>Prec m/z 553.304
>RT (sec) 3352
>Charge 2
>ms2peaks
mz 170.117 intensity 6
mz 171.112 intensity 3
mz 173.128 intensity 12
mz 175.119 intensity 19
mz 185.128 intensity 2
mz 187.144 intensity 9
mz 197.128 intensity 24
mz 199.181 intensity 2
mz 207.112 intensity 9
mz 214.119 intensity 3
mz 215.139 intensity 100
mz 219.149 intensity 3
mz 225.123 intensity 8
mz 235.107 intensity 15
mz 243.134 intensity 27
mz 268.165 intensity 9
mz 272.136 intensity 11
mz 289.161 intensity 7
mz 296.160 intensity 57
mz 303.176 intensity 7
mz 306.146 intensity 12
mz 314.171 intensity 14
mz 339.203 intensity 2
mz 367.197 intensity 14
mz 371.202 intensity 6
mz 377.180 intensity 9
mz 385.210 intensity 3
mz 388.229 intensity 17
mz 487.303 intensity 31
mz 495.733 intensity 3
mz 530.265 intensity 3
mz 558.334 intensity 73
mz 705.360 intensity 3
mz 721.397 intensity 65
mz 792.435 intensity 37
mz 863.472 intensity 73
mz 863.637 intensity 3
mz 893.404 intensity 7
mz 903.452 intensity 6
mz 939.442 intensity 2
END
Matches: {"EIAAYAVVNR": 0.99}
Modifications: none
Chemical formula: C49H80N14O15
Theoretical neutral mass: 1104.5928 Da
Backbone bonds with an ion: 8 of 9
Precursor neutral mass: 1104.593 Da
Stretches of unproven order: E1-I2
Labelled peaks:
171.112 int. AV
175.119 y1
185.128 int. IA
207.112 int. AY-CO
214.119 int. VN
215.139 a2
225.123 b2-H2O
235.107 int. AY
243.134 b2
272.136 y2-NH3
289.161 y2
296.160 b3-H2O
306.146 int. AAY
314.171 b3
367.197 b4-H2O
371.202 y3-NH3
377.180 int. AAYA
385.210 b4
388.229 y3
487.303 y4
530.265 b5-H2O
558.334 y5
721.397 y6
792.435 y7
863.472 y8

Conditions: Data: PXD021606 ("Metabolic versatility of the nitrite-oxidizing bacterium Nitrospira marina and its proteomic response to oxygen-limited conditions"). The sample originates from Nitrospira marina Nb-295. Sample details: strain: Nb-295; material: cells. The peptides result from digestion with trypsin. Mass spectrometer: Q Exactive.